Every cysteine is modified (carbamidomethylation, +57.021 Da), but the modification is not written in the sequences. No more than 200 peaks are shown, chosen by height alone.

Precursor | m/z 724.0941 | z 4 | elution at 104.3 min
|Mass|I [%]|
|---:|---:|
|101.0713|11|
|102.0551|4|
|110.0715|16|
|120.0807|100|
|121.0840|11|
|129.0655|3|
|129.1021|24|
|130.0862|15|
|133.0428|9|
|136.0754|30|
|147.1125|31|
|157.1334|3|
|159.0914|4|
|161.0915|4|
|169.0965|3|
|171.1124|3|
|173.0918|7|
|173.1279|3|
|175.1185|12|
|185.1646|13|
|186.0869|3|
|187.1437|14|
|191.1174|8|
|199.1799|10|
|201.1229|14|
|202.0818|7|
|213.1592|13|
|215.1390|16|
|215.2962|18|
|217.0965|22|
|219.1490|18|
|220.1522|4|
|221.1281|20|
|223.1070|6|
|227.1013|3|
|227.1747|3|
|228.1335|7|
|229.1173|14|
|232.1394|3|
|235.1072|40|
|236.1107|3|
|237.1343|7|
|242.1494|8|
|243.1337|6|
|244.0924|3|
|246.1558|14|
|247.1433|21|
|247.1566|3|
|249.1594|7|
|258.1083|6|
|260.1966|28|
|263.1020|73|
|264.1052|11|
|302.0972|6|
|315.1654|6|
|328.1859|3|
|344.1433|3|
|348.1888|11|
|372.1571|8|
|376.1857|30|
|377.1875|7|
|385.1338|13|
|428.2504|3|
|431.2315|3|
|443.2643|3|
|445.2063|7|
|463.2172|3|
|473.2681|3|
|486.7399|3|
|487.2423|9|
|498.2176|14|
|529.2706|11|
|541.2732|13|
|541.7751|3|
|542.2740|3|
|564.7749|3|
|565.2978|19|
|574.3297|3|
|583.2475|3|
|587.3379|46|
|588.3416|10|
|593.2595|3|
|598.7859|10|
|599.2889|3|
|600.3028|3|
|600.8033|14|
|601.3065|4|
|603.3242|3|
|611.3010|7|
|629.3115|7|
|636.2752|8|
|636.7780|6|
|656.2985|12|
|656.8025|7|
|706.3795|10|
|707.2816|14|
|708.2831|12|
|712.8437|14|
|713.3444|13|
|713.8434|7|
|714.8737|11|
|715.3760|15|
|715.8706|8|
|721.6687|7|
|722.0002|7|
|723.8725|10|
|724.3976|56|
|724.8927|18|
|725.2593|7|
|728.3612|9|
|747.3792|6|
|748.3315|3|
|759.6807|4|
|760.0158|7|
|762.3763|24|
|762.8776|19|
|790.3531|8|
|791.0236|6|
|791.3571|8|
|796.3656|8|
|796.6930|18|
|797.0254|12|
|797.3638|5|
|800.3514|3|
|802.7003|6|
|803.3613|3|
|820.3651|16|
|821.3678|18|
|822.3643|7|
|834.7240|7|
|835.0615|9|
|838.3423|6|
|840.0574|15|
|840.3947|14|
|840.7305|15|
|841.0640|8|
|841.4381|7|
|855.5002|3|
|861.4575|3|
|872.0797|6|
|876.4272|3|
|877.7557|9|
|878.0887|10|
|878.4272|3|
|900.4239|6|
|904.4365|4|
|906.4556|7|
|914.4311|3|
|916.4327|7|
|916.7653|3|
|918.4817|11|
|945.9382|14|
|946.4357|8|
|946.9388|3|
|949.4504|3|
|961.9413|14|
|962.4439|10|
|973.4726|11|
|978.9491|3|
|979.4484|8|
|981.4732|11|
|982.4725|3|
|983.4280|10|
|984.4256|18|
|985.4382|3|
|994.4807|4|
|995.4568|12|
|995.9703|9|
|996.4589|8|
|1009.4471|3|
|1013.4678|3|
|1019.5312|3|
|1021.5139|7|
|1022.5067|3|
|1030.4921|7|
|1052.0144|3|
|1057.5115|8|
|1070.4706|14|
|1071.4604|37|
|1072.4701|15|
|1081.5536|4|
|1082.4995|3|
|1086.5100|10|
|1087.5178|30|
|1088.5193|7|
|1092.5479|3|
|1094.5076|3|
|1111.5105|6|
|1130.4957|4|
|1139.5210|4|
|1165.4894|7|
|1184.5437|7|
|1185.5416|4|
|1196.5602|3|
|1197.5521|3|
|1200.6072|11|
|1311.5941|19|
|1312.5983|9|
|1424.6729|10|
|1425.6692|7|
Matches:
1) FDIVQNHE[Methyl]NCVVIDDYGHHPTEIK	more likely than not, 80%
2) something else	less likely, 20%
Observed mass: 2892.347 Da
Ions assigned:
  147.11 y1 +K
  260.20 y2 +I
  587.34 y5 +PTE
  861.46 y7 +HH
  431.23 y7²⁺
  918.48 y8 +G
  541.27 y9²⁺ +Y
  1196.56 y10 +D
  598.79 y10²⁺
  1311.59 y11 +D
  656.30 y11²⁺
  1424.67 y12 +I
  712.84 y12²⁺
  762.38 y13²⁺ +V
  840.06 y21³⁺
  877.76 y22³⁺ +I
  263.10 b2 +FD
  376.19 b3 +I
  1111.51 b9
  636.28 b10²⁺ +C
  129.10 y1-H2O
  130.09 y1-NH3
  237.13 y4-NH3²⁺
  706.38 y6-H2O
  235.11 a2
  348.19 a3
  185.16 int. IV-CO
  201.12 int. DI-CO
  213.16 int. IV
  215.14 int. EI-CO
  228.13 int. VQ
  229.12 int. DI
  243.13 int. EI
  258.11 int. E[Methyl]N
  328.19 int. DIV
  344.14 int. IDD
  101.07 Q immonium
  102.06 E immonium
  110.07 H immonium
  120.08 F immonium
  133.04 C(cam) immonium
  136.08 Y immonium
  121.08 F immonium M+1
  236.11 a2 M+1
  264.11 b2 M+1
  377.19 b3 M+1
  541.78 y9²⁺ M+1
  542.27 y9²⁺ M+2
  588.34 y5 M+1
  599.29 y10²⁺ M+1
  636.78 b10²⁺ M+1
  656.80 y11²⁺ M+1
  713.34 y12²⁺ M+1
  713.84 y12²⁺ M+2
  762.88 y13²⁺ M+1
  840.39 y21³⁺ M+1
  840.73 y21³⁺ M+2
  841.06 y21³⁺ M+3
  878.09 y22³⁺ M+1
  878.43 y22³⁺ M+2
  1312.60 y11 M+1
  1425.67 y12 M+1

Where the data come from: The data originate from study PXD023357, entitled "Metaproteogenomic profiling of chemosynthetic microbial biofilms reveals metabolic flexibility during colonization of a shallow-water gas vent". Recorded for this sample: organism: microbial mat metagenome (Epsilon- and Gammaproteobacteria); material: filamentous microbial biofilm; setting: shallow-water marine gas vent, about 3 m depth; extract: total protein, Laemmli buffer and urea, in-gel trypsin digest; method: label-free nanoLC-MS/MS, C18, Q Exactive HF, data-dependent acquisition. The digest was prepared with trypsin.